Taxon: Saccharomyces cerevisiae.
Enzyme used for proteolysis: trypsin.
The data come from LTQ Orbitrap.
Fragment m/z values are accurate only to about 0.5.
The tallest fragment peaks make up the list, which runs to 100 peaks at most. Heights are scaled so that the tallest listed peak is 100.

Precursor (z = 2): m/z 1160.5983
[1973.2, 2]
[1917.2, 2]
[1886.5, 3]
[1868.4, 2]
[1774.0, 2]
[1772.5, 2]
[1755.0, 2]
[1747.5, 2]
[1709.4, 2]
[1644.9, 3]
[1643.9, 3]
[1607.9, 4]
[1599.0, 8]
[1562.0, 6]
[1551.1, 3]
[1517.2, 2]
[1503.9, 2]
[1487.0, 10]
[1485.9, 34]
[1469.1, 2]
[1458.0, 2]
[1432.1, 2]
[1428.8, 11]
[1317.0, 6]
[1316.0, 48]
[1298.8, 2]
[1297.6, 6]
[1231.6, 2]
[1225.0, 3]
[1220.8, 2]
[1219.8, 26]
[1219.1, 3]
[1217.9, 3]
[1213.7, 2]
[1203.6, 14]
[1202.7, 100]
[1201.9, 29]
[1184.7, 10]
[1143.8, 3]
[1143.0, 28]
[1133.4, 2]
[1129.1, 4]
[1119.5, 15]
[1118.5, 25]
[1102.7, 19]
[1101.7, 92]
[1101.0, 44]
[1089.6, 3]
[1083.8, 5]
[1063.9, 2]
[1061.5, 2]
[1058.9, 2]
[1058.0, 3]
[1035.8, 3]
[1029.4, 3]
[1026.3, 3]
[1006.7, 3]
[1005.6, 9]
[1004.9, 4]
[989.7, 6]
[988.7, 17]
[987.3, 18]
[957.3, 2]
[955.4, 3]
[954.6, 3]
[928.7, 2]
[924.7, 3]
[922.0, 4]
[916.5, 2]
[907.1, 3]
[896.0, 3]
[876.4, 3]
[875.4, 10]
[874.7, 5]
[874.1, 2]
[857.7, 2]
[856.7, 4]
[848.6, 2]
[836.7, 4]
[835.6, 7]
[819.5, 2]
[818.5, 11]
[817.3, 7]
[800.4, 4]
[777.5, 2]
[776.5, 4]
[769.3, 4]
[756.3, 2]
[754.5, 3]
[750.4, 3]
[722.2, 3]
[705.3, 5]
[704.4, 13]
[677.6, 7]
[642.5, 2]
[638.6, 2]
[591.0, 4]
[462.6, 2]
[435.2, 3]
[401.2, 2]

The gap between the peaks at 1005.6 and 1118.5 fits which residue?
Gap: 112.9 | Match: leucine or isoleucine (L/I) | Residue mass: 113.1

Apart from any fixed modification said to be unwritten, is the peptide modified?
Yes. On the peptide: oxidation on M2 and carbamidomethylation on C18.

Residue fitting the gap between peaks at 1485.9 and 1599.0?
The two peaks differ by 113.1; this matches leucine or isoleucine (L/I), residue mass 113.1.

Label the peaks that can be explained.
435.2 y3 | 677.6 y5 | 704.4 b6-H2O | 776.5 y6 | 777.5 y6 isotope | 818.5 b7-NH3 | 819.5 b7-NH3 isotope | 835.6 b7 | 836.7 b7 isotope | 856.7 y15²⁺ | 874.7 b8-H2O | 875.4 y7 or b8-NH3 | 987.3 y17²⁺ | 988.7 b9-NH3 | 989.7 b9-NH3 isotope | 1005.6 b9 | 1006.7 b9 isotope | 1083.8 y9-H2O | 1101.7 y9 | 1102.7 y9 isotope | 1118.5 b10 | 1119.5 b10 isotope | 1184.7 y10-H2O | 1201.9 b11-H2O | 1202.7 y10 | 1203.6 y10 isotope | 1219.8 b11 | 1220.8 b11 isotope | 1316.0 y11 | 1428.8 y12 or b13-NH3 | 1485.9 y13 | 1487.0 y13 isotope | 1599.0 y14 | 1643.9 b15 | 1644.9 b15 isotope | 1755.0 b16-H2O

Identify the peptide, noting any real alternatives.
  EM[Oxidation]AFNLLGLLTPEVVELC[Carbamidomethyl]QK 99%

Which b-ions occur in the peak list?
b7, b9, b10, b11 and b15.

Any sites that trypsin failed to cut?
None.

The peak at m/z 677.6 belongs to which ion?
Ion: y5. m/z: 677.6. Corresponds to the last 5 residues (ELCQK), charge 1+.

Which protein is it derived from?
Fatty acid synthase subunit alpha (FAS2, P19097), residues 900 to 919.